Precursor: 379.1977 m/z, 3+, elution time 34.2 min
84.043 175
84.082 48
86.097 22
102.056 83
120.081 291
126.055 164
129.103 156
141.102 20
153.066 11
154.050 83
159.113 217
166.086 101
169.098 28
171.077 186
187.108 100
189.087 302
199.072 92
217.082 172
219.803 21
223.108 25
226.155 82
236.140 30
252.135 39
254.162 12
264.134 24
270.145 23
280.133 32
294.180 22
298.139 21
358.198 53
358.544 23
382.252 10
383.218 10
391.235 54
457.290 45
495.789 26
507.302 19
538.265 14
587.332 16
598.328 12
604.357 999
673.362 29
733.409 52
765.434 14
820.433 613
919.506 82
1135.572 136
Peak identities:
y1 166.086
y2 223.108
y4 507.302
y5 604.357
y7 820.433
y8 919.506
b2 217.082
y5-NH3 587.332
y6-H2O++ 358.198
b2-H2O 199.072
b3-H2O 298.139
a1 102.056
a2 189.087
precursor 1135.572
internal SV-CO 159.113
internal SV-H2O 169.098
internal SV 187.108
internal PR 254.162
immonium E-H2O 84.043
immonium K-NH3 84.082
immonium F 120.081
Possible identities:
1) ESVSEPRKGF - 99%
Mods: none; Chemical formula: C49H78N14O17; Monoisotopic mass: 1134.5669 Da; Intensity explained: 75%; Bonds covered: 6 of 9; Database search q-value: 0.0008; Observed mass: 1134.571 Da

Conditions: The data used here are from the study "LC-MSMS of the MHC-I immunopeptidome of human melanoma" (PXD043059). Species of origin: Homo sapiens. No protease was added before measurement. The instrument was orbitrap.